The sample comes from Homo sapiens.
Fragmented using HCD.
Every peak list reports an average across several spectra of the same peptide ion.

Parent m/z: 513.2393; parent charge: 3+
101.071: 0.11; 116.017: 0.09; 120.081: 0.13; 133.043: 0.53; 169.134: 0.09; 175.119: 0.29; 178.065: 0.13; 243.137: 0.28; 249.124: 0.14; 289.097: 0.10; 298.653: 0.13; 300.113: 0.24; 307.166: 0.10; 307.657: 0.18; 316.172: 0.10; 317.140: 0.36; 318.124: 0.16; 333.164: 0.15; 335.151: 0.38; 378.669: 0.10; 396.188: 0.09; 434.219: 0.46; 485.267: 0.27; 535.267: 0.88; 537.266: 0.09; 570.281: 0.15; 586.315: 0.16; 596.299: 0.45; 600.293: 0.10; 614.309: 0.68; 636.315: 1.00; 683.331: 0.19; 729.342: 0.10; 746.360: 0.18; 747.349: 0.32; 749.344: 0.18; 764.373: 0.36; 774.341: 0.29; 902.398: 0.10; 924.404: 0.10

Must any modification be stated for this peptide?
Reportable modification: yes; carbamidomethylation on C1, carbamidomethylation on C6 and carbamidomethylation on C11.

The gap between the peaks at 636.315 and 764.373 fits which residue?
Here the gap is 128.058, a match for glutamine (Q) with its residue mass of 128.059.

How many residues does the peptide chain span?
Peptide length = 12 residues.

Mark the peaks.
175.119 (y1 +R) | 335.151 (y2 +C(+57.02)) | 434.219 (y3 +V) | 535.267 (y4 +T) | 636.315 (y5 +T) | 764.373 (y6 +Q) | 924.404 (y7 +C(+57.02)) | 317.140 (b2 +C(+57.02)R) | 614.309 (b5 +PVT) | 307.657 (b5^2+) | 774.341 (b6 +C(+57.02)) | 902.398 (b7 +Q) | 318.124 (y2-NH3) | 746.360 (y6-H2O) | 747.349 (y6-NH3) | 300.113 (b2-NH3) | 596.299 (b5-H2O) | 298.653 (b5-H2O^2+) | 378.669 (b6-H2O^2+) | 133.043 (a1) | 586.315 (a5) | 289.097 (int. C(+57.02)Q) | 101.071 (imm(Q))

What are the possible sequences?
C(+57.02)RPVTC(+57.02)QTTVC(+57.02)R (confident)

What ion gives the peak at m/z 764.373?
m/z 764.373 is labelled y6, which refers to the last 6 residues (QTTVCR), charge 1+.

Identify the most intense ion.
m/z 636.315 = y5; the last 5 residues (TTVCR), charge 1+.

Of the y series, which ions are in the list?
y1, y2, y3, y4, y5, y6 and y7.